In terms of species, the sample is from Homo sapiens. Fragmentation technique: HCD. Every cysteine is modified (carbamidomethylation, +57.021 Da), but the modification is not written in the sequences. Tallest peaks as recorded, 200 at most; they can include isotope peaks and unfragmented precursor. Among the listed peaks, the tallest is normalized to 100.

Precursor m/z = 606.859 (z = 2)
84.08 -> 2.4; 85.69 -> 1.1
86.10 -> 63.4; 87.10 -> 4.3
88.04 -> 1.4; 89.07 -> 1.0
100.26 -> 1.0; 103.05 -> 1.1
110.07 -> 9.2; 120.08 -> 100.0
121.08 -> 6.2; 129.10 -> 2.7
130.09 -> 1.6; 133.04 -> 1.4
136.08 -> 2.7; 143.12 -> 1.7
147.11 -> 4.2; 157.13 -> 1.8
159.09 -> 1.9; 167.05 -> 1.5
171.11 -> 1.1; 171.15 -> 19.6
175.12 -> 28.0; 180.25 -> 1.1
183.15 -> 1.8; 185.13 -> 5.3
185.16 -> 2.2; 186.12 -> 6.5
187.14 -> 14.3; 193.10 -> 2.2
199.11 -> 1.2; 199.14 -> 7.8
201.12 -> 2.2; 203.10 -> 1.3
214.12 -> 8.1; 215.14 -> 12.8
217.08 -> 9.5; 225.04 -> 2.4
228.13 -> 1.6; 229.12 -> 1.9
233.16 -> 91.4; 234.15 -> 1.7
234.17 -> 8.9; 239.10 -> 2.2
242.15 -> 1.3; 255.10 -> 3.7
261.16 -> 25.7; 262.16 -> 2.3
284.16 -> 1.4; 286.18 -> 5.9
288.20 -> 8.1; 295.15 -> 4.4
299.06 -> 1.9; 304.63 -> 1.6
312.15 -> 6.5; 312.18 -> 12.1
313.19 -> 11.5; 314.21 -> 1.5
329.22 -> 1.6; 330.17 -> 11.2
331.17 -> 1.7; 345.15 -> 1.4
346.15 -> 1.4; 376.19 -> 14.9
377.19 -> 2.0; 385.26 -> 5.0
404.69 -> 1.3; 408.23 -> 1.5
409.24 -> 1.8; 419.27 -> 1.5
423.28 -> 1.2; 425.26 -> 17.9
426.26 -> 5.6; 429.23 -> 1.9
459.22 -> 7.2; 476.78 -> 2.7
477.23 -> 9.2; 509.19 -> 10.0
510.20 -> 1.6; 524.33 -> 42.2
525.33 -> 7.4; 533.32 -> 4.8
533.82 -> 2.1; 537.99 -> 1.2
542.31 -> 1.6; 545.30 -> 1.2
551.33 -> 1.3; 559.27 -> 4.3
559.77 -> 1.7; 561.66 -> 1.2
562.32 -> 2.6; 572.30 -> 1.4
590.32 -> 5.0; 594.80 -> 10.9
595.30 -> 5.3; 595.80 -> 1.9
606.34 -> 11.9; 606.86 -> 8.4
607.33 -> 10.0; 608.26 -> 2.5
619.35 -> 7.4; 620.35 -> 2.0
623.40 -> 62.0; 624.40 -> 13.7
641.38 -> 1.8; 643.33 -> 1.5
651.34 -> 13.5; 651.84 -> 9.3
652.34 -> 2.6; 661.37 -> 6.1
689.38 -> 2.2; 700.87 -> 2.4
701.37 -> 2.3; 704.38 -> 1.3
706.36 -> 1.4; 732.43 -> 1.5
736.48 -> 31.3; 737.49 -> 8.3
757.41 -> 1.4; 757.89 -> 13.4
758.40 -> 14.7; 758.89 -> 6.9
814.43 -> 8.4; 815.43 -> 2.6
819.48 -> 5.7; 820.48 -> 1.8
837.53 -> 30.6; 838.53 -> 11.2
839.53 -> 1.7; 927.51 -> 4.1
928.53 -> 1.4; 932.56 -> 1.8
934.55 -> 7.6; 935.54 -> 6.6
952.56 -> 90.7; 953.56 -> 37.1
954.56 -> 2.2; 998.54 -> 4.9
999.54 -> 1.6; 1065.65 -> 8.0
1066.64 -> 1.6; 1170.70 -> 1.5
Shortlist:
1) FLDTLVVLHR - 0.99
Mods: none
Molecular formula: C57H93N15O14
Cleavages seen: 8 of 9
Observed mass: 1211.703 Da
Peak identities:
86.10 → Imm-L/I
87.10 → Imm-L/I iso1
88.04 → Imm-D
110.07 → Imm-H
120.08 → Imm-F
121.08 → Imm-F iso1
171.15 → int(VV-28)
175.12 → y1
187.14 → int(TL-28)
199.14 → int(VV)
201.12 → int(LD-28)
215.14 → int(TL)
217.08 → int(DT)
229.12 → int(LD)
233.16 → a2
234.17 → a2 iso1
261.16 → b2
262.16 → b2 iso1
295.15 → y2-17
314.21 → int(TLV)
330.17 → int(LDT)
331.17 → int(LDT) iso1
376.19 → b3
377.19 → b3 iso1
408.23 → y3-17
419.27 → y7(2+)
425.26 → y3
426.26 → y3 iso1
429.23 → int(DTLV)
459.22 → b4-18
476.78 → y8(2+)
477.23 → b4
524.33 → y4
525.33 → y4 iso1
533.32 → y9(2+)
533.82 → y9(2+) iso1
562.32 → a5
590.32 → b5
606.86 → precursor(2+)
623.40 → y5
624.40 → y5 iso1
689.38 → b6
736.48 → y6
737.49 → y6 iso1
837.53 → y7
838.53 → y7 iso1
839.53 → y7 iso2
934.55 → y8-18
935.54 → y8-17
952.56 → y8
953.56 → y8 iso1
954.56 → y8 iso2